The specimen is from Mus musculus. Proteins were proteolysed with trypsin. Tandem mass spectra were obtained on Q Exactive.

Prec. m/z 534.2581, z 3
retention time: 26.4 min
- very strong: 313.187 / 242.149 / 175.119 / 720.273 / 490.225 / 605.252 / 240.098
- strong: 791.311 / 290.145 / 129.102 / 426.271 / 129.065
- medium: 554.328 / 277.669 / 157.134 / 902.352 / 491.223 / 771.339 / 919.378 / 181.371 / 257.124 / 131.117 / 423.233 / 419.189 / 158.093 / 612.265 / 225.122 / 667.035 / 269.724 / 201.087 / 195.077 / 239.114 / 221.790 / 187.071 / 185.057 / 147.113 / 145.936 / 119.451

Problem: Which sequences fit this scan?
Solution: IQALQQQADDAEDR
Certainty: confident, 99%

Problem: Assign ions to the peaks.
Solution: 175.119 = y(1); 290.145 = y(2); 419.189 = y(3); 490.225 = y(4); 605.252 = y(5); 720.273 = y(6); 791.311 = y(7); 919.378 = y(8); 242.149 = b(2); 313.187 = b(3); 426.271 = b(4); 554.328 = b(5); 158.093 = y(1)-NH3; 902.352 = y(8)-NH3; 225.122 = b(2)-NH3; 187.071 = int(AD); 201.087 = int(AE); 257.124 = int(QQ)

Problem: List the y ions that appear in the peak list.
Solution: y1, y2, y3, y4, y5, y6, y7 and y8.

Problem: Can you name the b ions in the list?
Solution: b2, b3, b4 and b5.

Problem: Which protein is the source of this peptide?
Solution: Tropomyosin alpha-4 chain (Tpm4, Q6IRU2), residues 14 to 27.

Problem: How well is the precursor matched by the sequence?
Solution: m/z calculated: 534.2569. Resulting error: +2.2 ppm.